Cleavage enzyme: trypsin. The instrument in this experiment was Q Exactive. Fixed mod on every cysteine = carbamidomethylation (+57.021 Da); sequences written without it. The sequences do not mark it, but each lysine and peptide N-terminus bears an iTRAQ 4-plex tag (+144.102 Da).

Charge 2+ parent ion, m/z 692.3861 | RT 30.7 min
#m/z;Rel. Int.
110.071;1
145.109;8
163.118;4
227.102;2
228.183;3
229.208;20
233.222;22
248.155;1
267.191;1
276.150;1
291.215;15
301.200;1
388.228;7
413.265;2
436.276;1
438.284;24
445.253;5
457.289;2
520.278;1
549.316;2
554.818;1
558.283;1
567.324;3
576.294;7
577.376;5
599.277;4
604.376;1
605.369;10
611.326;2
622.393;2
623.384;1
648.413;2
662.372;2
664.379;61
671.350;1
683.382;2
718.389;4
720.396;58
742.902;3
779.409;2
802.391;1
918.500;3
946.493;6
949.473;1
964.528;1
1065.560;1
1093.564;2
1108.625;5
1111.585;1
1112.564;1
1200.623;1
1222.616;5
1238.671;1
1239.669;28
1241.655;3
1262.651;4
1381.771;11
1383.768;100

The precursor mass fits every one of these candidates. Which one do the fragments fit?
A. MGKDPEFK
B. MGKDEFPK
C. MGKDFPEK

The peptide is MGKDPEFK (A).

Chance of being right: 0.99
Assigned peaks: 145.109 -> whole tag; 227.102 -> internal PE; 248.155 -> a1; 276.150 -> b1; 291.215 -> y1; 438.284 -> y2; 445.253 -> internal GKD; 549.316 -> y3-18; 554.818 -> y7^2+; 567.324 -> y3; 577.376 -> a3; 605.369 -> b3; 664.379 -> y4; 683.382 -> prec-18^2+; 720.396 -> b4; 779.409 -> y5; 918.500 -> a6; 946.493 -> b6; 1065.560 -> a7; 1093.564 -> b7; 1108.625 -> y7; 1383.768 -> prec